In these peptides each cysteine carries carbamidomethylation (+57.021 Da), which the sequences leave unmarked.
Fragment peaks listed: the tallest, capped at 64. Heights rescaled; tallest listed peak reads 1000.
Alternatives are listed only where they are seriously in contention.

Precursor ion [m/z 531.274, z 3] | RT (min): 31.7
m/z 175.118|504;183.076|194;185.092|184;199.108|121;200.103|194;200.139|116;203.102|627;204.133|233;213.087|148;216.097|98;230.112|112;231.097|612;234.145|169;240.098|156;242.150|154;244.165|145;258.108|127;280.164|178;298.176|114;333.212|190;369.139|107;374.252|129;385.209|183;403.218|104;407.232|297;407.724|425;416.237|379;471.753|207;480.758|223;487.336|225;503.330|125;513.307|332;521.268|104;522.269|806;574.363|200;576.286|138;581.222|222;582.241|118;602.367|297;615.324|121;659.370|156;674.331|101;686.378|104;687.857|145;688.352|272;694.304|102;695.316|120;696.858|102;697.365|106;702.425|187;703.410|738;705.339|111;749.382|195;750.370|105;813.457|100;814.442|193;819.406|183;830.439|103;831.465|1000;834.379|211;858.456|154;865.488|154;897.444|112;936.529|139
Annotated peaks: 183.08 = b2-NH3, 200.10 = b2, 200.14 = y3-NH3++, 503.33 = y4, 574.36 = y5, 687.86 = y12-H2O++, 688.35 = y12-NH3++, 696.86 = y12++, 697.37 = y12++ isotope, 702.43 = y6, 865.49 = y7, 936.53 = y8
Rank 1: AQQEQAAYQASLRK, probability 0.90
Modified residues: none; Chemical formula: C67H110N22O23; Calculated mass: 1590.8114 Da; Explained intensity: 14%; Bond coverage: 6 of 13; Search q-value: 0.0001; Measured neutral mass: 1590.800 Da; Residues whose order the peaks leave open: A1-Q2, Q3-A6, S11-K14

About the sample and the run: The sample comes from Cricetulus griseus. Enzyme: trypsin. For these measurements the instrument was Orbitrap Eclipse and fragmentation was done by HCD.